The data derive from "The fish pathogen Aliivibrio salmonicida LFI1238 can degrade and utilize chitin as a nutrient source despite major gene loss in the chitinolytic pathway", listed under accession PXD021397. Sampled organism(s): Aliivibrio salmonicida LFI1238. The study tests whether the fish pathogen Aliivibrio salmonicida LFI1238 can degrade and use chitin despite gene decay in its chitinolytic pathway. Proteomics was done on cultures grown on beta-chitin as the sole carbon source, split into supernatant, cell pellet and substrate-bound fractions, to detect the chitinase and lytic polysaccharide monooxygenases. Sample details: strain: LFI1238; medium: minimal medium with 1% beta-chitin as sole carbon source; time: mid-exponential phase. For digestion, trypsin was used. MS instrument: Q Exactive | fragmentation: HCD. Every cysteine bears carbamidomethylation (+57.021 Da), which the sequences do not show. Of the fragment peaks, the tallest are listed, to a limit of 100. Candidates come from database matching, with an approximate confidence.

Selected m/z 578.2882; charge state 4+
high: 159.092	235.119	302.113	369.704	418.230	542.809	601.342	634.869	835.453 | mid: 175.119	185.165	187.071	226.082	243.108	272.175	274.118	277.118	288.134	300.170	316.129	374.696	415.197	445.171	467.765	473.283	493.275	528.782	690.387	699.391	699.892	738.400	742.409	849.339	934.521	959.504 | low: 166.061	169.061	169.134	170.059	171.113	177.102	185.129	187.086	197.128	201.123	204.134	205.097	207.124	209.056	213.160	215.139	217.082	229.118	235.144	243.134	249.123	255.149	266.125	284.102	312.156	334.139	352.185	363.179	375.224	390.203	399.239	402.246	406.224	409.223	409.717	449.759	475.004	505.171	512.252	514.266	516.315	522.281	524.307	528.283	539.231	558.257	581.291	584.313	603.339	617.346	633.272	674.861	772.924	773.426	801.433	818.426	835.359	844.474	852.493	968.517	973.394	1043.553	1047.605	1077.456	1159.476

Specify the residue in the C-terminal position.
R (arginine).

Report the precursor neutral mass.
Computed: 2309.124 Da. Method: (m/z − 1.00728) × 4.

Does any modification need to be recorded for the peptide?
Yes, it has oxidation on M3.

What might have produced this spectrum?
NQM[+15.9949]DKSELDWLVPHQANLR
Reliability: secure, 99%

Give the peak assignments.
159.092 (imm W), 169.134 (internal-VP-CO), 175.119 (y1), 185.165 (internal-LV-CO), 197.128 (internal-VP), 201.123 (internal-LD-CO), 207.124 (internal-PH-CO), 213.160 (internal-LV), 215.139 (internal-EL-CO), 217.082 (internal-SE), 226.082 (b2-NH3), 229.118 (internal-LD), 235.119 (internal-PH), 243.108 (b2), 243.134 (internal-EL), 266.125 (internal-HQ), 272.175 (internal-WL-CO), 274.118 (internal-DW-CO), 300.170 (internal-WL), 302.113 (internal-DW), 363.179 (internal-PHQ), 369.704 (y6 2+), 399.239 (internal-WLV), 402.246 (y3), 409.717 (y7-NH3 2+), 415.197 (internal-LDW), 418.230 (y7 2+), 467.765 (y8 2+), 473.283 (y4), 505.171 (b4), 514.266 (internal-DWLV), 524.307 (y9 2+), 528.283 (internal-LDWL), 539.231 (b9 2+), 584.313 (y5-NH3), 601.342 (y5), 617.346 (y10 2+), 633.272 (b5), 674.861 (y11 2+), 738.400 (y6), 818.426 (y7-NH3), 835.453 (y7), 849.339 (b7), 934.521 (y8), 1047.605 (y9), 1077.456 (b9)

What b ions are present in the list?
b2, b4, b5, b7 and b9.